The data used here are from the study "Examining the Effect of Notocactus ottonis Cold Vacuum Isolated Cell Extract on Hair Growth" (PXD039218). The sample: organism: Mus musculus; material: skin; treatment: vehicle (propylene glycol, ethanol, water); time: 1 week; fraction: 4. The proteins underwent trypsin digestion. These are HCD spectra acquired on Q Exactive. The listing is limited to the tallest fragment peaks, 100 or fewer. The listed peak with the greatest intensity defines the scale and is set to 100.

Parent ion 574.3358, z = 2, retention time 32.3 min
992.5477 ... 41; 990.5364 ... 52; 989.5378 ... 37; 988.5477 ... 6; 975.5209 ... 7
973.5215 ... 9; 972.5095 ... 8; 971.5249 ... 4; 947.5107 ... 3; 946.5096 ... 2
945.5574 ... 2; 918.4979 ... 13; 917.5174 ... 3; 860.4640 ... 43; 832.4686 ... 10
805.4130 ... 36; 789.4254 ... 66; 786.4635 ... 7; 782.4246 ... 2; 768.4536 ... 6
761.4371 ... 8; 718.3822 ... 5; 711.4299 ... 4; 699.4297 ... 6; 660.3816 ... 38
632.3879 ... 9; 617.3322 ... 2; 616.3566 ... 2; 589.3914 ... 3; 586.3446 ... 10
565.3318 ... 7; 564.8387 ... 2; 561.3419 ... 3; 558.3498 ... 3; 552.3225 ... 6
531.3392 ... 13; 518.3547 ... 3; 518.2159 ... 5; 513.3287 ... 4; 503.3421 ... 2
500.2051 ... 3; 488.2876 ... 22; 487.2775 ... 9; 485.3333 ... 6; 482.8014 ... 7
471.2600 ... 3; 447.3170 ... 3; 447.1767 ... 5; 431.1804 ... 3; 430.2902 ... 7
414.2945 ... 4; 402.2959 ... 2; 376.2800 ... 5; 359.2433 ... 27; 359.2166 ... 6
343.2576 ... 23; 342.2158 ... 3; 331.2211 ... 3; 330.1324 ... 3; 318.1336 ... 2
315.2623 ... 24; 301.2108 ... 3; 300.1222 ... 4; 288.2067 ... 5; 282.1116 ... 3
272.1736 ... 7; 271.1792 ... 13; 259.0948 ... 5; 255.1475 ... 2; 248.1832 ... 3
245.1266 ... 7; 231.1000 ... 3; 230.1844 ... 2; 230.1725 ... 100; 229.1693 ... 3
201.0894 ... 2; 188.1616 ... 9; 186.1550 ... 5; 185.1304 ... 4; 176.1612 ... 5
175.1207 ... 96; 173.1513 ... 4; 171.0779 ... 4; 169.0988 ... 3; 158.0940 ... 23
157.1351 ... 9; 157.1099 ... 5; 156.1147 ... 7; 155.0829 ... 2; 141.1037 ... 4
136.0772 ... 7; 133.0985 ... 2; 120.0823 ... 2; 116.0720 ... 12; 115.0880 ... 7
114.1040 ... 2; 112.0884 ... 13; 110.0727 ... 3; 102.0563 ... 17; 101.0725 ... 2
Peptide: (tmt)-ISTEEAIR
Certainty: 99%
Modifications: a TMT 6/10/11-plex tag on the N-terminus | Formula: C46[13C]4H87N12[15N]O17 | Share of listed intensity explained: 62% | Bonds covered: 7 of 7 | Protein match: Desmoplakin (Dsp, E9Q557) | Position in protein: 2757-2764 | Measured neutral mass: 1146.657 Da | Order not fixed by the main ion series: none
What each peak is: 175.1207 is y1, 288.2067 is y2, 359.2433 is y3, 488.2876 is y4, 617.3322 is y5, 718.3822 is y6, 805.4130 is y7, 343.2576 is b1, 430.2902 is b2, 531.3392 is b3, 660.3816 is b4, 789.4254 is b5, 860.4640 is b6, 157.1099 is y1-H2O, 158.0940 is y1-NH3, 271.1792 is y2-NH3, 342.2158 is y3-NH3, 471.2600 is y4-NH3, 513.3287 is b3-H2O, 315.2623 is a1, 402.2959 is a2, 503.3421 is a3, 632.3879 is a4, 761.4371 is a5, 832.4686 is a6, 565.3318 is p-H2O++, 157.1351 is int(AI-CO), 185.1304 is int(AI), 201.0894 is int(EA), 231.1000 is int(TE), 259.0948 is int(EE), 300.1222 is int(STE-H2O), 318.1336 is int(STE), 330.1324 is int(EEA), 431.1804 is int(TEEA), 447.1767 is int(STEE), 102.0563 is immonium E, 112.0884 is immonium R-NH3, 230.1725 is tag ion